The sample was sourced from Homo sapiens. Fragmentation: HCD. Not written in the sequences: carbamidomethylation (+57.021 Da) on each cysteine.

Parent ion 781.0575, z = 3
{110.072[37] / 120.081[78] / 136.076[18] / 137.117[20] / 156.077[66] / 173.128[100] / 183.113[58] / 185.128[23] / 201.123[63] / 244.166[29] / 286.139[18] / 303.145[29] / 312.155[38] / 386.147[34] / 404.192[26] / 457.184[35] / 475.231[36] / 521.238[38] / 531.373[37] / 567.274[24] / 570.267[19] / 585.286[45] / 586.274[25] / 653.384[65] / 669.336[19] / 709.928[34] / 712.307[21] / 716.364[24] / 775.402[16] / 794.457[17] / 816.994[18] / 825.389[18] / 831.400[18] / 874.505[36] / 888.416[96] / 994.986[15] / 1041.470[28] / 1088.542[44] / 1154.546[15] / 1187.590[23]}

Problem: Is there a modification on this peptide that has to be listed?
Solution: No reportable modification.

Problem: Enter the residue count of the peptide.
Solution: The peptide has 22 residues.

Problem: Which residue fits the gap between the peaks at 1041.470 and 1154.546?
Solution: A residue mass of 113.084, that of leucine or isoleucine (L/I), matches the observed gap of 113.076.

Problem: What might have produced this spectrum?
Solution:
#1 VTEPSAPCQALVSIGDLQATFH: 0.99

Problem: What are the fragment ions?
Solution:
156.077  y1
303.145  y2
404.192  y3
475.231  y4
716.364  y6
831.400  y7
888.416  y8
1088.542  y10
1187.590  y11
201.123  b2
585.286  b6
1041.470  b10
1154.546  b11
183.113  b2-H2O
312.155  b3-H2O
567.274  b6-H2O
173.128  a2
185.128  internal AL
286.139  internal IGD
386.147  internal PCQ
457.184  internal APCQ
570.267  internal PCQAL
669.336  internal PCQALV
110.072  imm(H)
120.081  imm(F)

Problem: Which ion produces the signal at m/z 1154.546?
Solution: m/z 1154.546 is due to b11, that is, the first 11 residues (VTEPSAPCQAL), charge 1+.

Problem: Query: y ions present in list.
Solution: y1, y2, y3, y4, y6, y7, y8, y10 and y11.